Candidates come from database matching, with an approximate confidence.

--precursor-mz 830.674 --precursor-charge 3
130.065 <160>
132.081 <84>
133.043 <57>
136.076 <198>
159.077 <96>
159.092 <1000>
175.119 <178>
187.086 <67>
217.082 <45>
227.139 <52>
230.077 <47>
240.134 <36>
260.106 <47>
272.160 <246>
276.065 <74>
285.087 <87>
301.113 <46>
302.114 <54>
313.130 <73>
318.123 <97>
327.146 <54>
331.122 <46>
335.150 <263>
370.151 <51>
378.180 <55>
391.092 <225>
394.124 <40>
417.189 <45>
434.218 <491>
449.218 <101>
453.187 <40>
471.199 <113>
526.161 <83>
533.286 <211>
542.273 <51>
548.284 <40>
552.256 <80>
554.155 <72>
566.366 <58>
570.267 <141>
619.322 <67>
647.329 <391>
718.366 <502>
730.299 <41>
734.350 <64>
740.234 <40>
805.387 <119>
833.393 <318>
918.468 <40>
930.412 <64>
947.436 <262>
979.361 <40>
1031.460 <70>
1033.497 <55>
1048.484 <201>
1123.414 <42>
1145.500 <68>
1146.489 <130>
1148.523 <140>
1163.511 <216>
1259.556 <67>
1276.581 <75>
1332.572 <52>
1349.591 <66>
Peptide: GSWGTVC[Carbamidomethyl]DDYWDTNDANVVC[Carbamidomethyl]R (confidence 99%)
Modifications: carbamidomethylation on C7 and carbamidomethylation on C20
Monoisotopic mass: 2489.0012 Da
Intensity explained: 75%
Species: Homo sapiens
Precursor neutral mass: 2489.000 Da
Order taken from the database: G1-Y10
Ion assignments:
immonium C(cam): 133.043
immonium Y: 136.076
GT internal: 159.077
immonium W: 159.092
y1: 175.119
DT internal: 217.082
ND internal: 230.077
VC[Carbamidomethyl] internal: 260.106
C[Carbamidomethyl]D internal: 276.065
NDA internal: 301.113
WD internal: 302.114
b3-H2O: 313.130
y2-NH3: 318.123
DTN internal: 331.122
y2: 335.150
b4-H2O: 370.151
C[Carbamidomethyl]DD internal: 391.092
DDY internal: 394.124
y3-NH3: 417.189
y3: 434.218
b5-H2O: 471.199
y4: 533.286
C[Carbamidomethyl]DDY internal: 554.155
b6-H2O: 570.267
y5: 647.329
y6: 718.366
b7-H2O: 730.299
y7: 833.393
y8-NH3: 930.412
y8: 947.436
y9-NH3: 1031.460
y9: 1048.484
b10-H2O: 1123.414
y10-H2O: 1145.500
y10-NH3: 1146.489
y10: 1163.511
y11-NH3: 1332.572
y11: 1349.591

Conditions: Sample from Homo sapiens. Digest: trypsin. Instrument | Q Exactive HF.